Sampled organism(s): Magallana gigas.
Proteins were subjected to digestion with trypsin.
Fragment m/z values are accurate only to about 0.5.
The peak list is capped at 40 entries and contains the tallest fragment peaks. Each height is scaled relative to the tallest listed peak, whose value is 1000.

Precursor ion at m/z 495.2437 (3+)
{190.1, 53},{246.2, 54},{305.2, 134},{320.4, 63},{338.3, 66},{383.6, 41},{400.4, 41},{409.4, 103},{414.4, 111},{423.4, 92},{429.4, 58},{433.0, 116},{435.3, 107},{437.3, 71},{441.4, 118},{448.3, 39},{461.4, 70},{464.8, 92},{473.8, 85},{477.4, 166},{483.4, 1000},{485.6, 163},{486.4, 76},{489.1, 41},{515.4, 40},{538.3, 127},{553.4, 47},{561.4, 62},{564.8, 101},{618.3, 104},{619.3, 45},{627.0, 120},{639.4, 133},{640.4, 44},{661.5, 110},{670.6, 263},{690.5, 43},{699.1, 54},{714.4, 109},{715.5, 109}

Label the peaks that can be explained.
338.3: y2 +YR, 437.3: y3 +V, 538.3: y4 +T, 639.4: y5 +T, 489.1: y8^2+ +HSL, 553.4: y9^2+ +E, 627.0: y10^2+ +F, 670.6: y11^2+ +S, 699.1: y12^2+ +G, 423.4: b8^2+, 473.8: b9^2+ +T, 661.5: y11-H2O^2+, 714.4: b7-H2O, 414.4: b8-H2O^2+, 464.8: b9-H2O^2+, 564.8: b11-H2O^2+, 640.4: y5 13C

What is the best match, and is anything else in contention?
SGSFEHSLTTVYR (high, 99%)

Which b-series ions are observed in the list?
b8 and b9.

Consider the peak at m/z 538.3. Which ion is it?
The ion observed at m/z 538.3 is y4. It represents the last 4 residues (TVYR), charge 1+.

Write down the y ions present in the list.
y2, y3, y4, y5, y8, y9, y10, y11 and y12.